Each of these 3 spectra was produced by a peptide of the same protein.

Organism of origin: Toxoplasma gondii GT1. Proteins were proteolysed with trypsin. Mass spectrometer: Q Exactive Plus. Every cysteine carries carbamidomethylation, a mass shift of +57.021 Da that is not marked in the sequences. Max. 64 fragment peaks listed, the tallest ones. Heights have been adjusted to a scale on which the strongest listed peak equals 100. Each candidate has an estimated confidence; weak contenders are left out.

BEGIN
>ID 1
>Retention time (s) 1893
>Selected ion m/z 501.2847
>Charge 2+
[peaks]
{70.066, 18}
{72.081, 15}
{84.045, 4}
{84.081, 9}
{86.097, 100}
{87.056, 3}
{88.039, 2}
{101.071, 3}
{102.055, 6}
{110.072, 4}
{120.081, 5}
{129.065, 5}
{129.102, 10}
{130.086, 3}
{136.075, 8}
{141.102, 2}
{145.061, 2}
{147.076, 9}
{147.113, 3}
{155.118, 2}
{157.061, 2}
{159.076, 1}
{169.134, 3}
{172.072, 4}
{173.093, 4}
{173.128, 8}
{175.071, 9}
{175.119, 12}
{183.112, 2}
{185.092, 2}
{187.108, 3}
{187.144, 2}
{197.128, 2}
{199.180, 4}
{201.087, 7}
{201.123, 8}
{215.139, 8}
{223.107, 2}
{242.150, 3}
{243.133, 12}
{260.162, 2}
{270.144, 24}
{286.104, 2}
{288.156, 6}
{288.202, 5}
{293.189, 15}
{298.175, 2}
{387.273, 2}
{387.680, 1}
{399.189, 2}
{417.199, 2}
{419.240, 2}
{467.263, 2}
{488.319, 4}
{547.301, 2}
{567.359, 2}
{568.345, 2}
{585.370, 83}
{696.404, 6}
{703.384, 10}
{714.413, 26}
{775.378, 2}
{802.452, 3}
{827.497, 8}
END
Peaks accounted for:
175.12  y1
288.20  y2
387.27  y3
488.32  y4
585.37  y5
293.19  y5++
714.41  y6
827.50  y7
175.07  b2
288.16  b3
417.20  b4
567.36  y5-H2O
568.35  y5-NH3
696.40  y6-H2O
157.06  b2-H2O
270.14  b3-H2O
399.19  b4-H2O
147.08  a2
260.16  a3
173.13  internal-SI-CO
183.11  internal-SI-H2O
201.12  internal-SI
215.14  internal-IE-CO
243.13  internal-IE
298.18  internal-PTV
70.07  P immonium
72.08  V immonium
84.05  E-H2O immonium
86.10  L/I immonium
102.06  E immonium
Call: SSIEPTVLR (high)

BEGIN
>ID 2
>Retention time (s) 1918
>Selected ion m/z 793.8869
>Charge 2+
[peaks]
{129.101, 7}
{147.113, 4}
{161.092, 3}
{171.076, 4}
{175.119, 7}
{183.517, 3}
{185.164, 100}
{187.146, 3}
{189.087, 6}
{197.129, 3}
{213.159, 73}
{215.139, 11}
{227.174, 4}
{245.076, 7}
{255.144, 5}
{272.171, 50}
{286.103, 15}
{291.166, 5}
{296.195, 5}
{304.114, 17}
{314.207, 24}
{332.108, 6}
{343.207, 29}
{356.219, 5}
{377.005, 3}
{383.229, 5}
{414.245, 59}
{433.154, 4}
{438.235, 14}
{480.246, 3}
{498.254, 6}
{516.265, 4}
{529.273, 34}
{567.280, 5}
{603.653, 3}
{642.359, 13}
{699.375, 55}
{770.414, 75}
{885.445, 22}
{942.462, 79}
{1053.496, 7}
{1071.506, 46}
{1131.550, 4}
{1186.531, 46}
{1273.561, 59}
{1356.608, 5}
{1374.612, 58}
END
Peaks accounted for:
175.12  y1
272.17  y2
343.21  y3
414.25  y4
529.27  y5
642.36  y6
699.38  y7
770.41  y8
885.45  y9
942.46  y10
1071.51  y11
1186.53  y12
1273.56  y13
1374.61  y14
213.16  b2
314.21  b3
516.27  b5
255.14  y2-NH3
1053.50  y11-H2O
1356.61  y14-H2O
296.20  b3-H2O
383.23  b4-H2O
498.25  b5-H2O
185.16  a2
161.09  internal-TS-CO
171.08  internal-TS-H2O
187.15  internal-LT-CO
189.09  internal-TS
197.13  internal-LT-H2O
215.14  internal-LT
245.08  internal-DE
286.10  internal-TSD-H2O
304.11  internal-TSD
332.11  internal-SDE
433.15  internal-TSDE
Call: VLTSDEGDAGLDAAPR (high)

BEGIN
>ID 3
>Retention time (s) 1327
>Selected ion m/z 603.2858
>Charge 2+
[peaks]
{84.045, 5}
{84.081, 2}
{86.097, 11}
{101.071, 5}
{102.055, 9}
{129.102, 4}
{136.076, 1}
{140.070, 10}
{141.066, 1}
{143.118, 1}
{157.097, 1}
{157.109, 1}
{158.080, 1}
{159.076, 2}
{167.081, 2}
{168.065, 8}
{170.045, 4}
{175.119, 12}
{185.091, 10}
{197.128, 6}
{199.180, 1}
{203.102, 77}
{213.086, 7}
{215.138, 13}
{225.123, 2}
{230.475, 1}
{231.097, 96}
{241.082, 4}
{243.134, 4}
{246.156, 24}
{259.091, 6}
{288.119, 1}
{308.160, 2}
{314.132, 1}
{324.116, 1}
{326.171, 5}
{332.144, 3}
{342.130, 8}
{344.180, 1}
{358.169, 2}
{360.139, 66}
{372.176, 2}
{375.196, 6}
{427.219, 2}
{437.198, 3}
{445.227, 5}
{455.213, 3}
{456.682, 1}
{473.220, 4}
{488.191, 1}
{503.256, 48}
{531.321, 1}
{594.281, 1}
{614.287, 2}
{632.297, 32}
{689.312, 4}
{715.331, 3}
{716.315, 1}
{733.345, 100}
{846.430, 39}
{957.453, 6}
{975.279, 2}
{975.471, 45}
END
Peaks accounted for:
175.12  y1
246.16  y2
375.20  y3
503.26  y5
632.30  y6
733.35  y7
846.43  y8
975.47  y9
231.10  b2
360.14  b3
473.22  b4
157.11  y1-H2O
358.17  y3-NH3
614.29  y6-H2O
715.33  y7-H2O
716.32  y7-NH3
957.45  y9-H2O
213.09  b2-H2O
342.13  b3-H2O
455.21  b4-H2O
203.10  a2
332.14  a3
445.23  a4
594.28  precursor-H2O++
197.13  internal-IT-H2O
215.14  internal-IT
225.12  internal-EI-H2O
241.08  internal-EE-H2O
243.13  internal-EI
259.09  internal-EE
288.12  internal-TEG
326.17  internal-EIT-H2O
344.18  internal-EIT
372.18  internal-EEI
84.05  E-H2O immonium
86.10  L/I immonium
102.06  E immonium
Call: TEEITEGAEAR (high)

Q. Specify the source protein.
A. Uncharacterized protein (TGGT1_215220, S7W531).

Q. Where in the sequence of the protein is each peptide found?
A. VLTSDEGDAGLDAAPR (165-180), TEEITEGAEAR (217-227), SSIEPTVLR (302-310).

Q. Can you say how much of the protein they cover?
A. 36 of the 502 residues, or 7%.